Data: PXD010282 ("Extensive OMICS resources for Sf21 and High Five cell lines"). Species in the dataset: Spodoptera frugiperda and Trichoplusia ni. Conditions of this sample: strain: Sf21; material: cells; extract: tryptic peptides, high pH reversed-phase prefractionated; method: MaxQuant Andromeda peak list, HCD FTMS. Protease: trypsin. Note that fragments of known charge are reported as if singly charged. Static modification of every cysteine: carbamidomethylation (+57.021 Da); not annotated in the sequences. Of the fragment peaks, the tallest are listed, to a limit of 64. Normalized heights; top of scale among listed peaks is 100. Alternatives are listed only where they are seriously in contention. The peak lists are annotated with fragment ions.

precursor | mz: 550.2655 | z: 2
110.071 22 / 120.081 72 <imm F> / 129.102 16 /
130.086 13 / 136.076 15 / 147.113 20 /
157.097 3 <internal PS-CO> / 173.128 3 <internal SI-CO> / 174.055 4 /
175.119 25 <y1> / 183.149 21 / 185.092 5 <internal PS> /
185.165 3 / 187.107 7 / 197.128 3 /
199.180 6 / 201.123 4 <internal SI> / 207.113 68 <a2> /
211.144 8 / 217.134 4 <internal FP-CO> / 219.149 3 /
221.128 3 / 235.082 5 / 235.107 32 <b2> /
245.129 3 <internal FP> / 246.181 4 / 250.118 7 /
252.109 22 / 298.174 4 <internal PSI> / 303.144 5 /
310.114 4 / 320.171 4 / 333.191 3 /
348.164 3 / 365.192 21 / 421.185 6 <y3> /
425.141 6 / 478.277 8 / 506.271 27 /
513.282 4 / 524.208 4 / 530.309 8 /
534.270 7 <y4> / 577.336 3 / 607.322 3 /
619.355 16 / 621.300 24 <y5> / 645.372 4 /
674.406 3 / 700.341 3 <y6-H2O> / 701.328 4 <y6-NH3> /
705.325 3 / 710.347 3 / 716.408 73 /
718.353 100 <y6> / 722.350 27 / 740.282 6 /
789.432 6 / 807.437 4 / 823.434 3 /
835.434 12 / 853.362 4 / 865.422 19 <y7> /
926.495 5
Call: SFFPSIMDR - 0.99
Modified residues: none | Formula: C50H74N12O14S | Monoisotopic mass: 1098.5168 Da | Mass error: -0.3 ppm | Intensity explained: 46% | Cleavages seen: 6 of 8 | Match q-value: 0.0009 | Residues whose order the peaks leave open: S1-F2, M7-D8